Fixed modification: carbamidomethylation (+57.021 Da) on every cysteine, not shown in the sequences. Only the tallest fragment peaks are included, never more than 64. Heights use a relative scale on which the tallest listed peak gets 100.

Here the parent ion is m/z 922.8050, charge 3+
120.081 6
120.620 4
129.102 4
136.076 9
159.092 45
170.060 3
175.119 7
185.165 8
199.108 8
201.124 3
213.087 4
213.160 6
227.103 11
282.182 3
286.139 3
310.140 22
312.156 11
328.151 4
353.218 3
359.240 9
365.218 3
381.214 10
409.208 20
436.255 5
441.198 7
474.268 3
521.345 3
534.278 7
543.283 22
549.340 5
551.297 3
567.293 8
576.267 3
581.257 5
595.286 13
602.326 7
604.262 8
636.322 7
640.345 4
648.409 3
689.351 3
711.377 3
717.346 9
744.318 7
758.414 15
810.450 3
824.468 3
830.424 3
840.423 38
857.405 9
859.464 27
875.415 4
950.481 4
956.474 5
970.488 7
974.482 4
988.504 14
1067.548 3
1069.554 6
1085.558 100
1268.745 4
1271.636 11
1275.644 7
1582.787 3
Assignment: LVSAPVDEYLPPDVWPETGVQDLAR
Probability correct: 99%
Competing matches: none close
Modified residues: none | Molecular formula: C126H192N30O40 | Calculated monoisotopic mass: 2765.3912 Da | Backbone bonds with an ion: 13 of 24 | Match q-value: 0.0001 | Protein: dTTP/UTP pyrophosphatase (GQ588_12940, A0A857DL79) | Organism: Dehalobacter restrictus | Precursor neutral mass: 2765.393 Da | Order not fixed by the main ion series: L1-V2, S3-Y9, P12-V14, G19-V20, L23-A24
Peak annotations:
136.076 → imm Y
159.092 → imm W
175.119 → y1
185.165 → a2
199.108 → internal-PE-CO
213.087 → internal-PD
213.160 → b2
227.103 → internal-PE
282.182 → b3-H2O
310.140 → internal-PPD
312.156 → internal-PVD
328.151 → internal-PET
353.218 → b4-H2O
359.240 → y3
409.208 → internal-PPDV
441.198 → internal-PVDE
474.268 → y4
534.278 → y10-H2O++
543.283 → y10++
549.340 → b6-H2O
595.286 → internal-PPDVW
602.326 → y5
604.262 → internal-PVDEY
636.322 → y11++
717.346 → internal-PVDEYL
758.414 → y7
840.423 → y15++
859.464 → y8
956.474 → b9-H2O
970.488 → y9-H2O
974.482 → b9
988.504 → y9
1067.548 → y10-H2O
1069.554 → b10-H2O
1085.558 → y10
1271.636 → y11
1582.787 → y14

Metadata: Organism(s): Dehalobacter restrictus. Enzymatic digestion was performed using trypsin. Instrument used: Orbitrap Exploris 480. Fragmentation used: HCD.